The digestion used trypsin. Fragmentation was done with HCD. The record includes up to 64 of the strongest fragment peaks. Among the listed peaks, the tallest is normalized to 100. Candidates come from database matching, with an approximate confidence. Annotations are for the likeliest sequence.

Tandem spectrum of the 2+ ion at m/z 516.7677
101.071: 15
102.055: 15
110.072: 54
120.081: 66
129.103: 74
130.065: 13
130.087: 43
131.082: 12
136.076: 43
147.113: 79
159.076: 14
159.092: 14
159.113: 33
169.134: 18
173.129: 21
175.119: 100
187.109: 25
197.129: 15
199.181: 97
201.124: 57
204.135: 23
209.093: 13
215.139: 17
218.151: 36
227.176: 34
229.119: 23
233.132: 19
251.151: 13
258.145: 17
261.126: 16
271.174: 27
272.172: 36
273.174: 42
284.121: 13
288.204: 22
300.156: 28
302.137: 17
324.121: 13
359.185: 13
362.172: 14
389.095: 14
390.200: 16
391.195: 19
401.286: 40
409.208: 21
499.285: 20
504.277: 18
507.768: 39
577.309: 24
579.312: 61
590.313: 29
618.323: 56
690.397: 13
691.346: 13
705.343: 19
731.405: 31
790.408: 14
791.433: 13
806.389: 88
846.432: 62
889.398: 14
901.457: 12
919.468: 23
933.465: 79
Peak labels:
* 175.12 = y1 +R
* 391.20 = y3 +TD
* 504.28 = y4 +L
* 618.32 = y5 +N
* 731.41 = y6 +L
* 846.43 = y7 +D
* 933.47 = y8 +S
* 187.11 = b2 +VS
* 302.14 = b3 +D
* 284.12 = b3-H2O
* 159.11 = a2
* 507.77 = p-H2O 2+
Interpretation: VSDLNLTDR
Estimated probability: 99%
Close rivals: none in contention
Theoretical neutral mass: 1031.5247 Da; Mass error: -3.8 ppm; Explained intensity: 25%; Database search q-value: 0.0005; Order not fixed by the main ion series: T7-D8